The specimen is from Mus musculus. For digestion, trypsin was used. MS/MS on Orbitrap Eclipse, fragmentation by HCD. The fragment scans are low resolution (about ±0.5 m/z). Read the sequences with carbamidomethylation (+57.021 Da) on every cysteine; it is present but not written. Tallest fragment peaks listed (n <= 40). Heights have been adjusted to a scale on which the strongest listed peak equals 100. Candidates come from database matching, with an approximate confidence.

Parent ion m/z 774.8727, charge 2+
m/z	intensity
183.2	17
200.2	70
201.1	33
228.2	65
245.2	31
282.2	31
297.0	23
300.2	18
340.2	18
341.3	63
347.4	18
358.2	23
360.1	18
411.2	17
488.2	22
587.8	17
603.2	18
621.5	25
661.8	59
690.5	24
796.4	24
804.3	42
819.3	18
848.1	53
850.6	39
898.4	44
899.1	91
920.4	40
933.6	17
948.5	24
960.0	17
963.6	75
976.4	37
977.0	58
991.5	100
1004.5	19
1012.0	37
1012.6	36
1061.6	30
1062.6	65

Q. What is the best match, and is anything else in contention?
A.
* EDLAEATESLESVR (99%)

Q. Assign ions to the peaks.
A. b2 (245.2), b3-H2O (340.2), b3 (358.2), b4-H2O (411.2), y5 (603.2), y6 (690.5), y7 (819.3), y8 (920.4), y9 (991.5)

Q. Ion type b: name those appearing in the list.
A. b2 and b3.